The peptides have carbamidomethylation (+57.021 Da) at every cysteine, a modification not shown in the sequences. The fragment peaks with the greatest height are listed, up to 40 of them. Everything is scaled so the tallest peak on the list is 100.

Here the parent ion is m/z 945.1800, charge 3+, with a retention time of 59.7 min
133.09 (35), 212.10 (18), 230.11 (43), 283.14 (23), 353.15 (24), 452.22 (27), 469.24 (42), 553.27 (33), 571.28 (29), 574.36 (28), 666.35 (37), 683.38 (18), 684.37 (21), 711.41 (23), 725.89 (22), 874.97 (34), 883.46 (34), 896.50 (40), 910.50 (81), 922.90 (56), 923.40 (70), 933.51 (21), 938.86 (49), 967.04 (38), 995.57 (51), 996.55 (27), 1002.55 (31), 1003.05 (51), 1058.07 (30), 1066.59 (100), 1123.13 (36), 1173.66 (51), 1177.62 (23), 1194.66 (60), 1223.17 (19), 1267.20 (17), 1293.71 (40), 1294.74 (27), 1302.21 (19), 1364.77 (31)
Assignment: QTASVTLQAIAAQNAAVQAVNAHSNILK with an M+1 precursor
Confidence in the match: strong, 90%
PTMs: none
Monoisotopic mass: 2831.5254 Da
Bond coverage: 16 of 27
From protein: MICOS complex subunit MIC60 (IMMT, Q16891)
Position in protein: 230-257
Protein's organism: Homo sapiens
Precursor neutral mass: 2832.518 Da (M+1 peak)
Order not fixed by the main ion series: Q1-T2, A3-S4, L7-Q8, A12-A15, N21-A22, S24-K28
Annotation:
133.09 35 n/a
212.10 18 b2-H2O
230.11 43 b2
283.14 23 b3-H2O
353.15 24 n/a
452.22 27 n/a
469.24 42 b5-H2O
553.27 33 n/a
571.28 29 b6-NH3
574.36 28 y5
666.35 37 n/a
683.38 18 b7-H2O
684.37 21 b7-NH3
711.41 23 y6
725.89 22 n/a
874.97 34 y17²⁺
883.46 34 b9-NH3
896.50 40 y8
910.50 81 y18²⁺
922.90 56 n/a
923.40 70 n/a
933.51 21 n/a
938.86 49 precursor-H2O³⁺
967.04 38 y19²⁺
995.57 51 y9
996.55 27 b10-NH3
1002.55 31 y20²⁺
1003.05 51 y20²⁺+i
1058.07 30 y21-NH3²⁺
1066.59 100 y10
1123.13 36 y22²⁺
1173.66 51 y23²⁺
1177.62 23 y11-NH3
1194.66 60 y11
1223.17 19 y24²⁺
1267.20 17 n/a
1293.71 40 y12
1294.74 27 n/a
1302.21 19 y26²⁺
1364.77 31 y13

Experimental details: Sample origin: Homo sapiens. Digestion of the proteins employed trypsin. Dissociation method: HCD.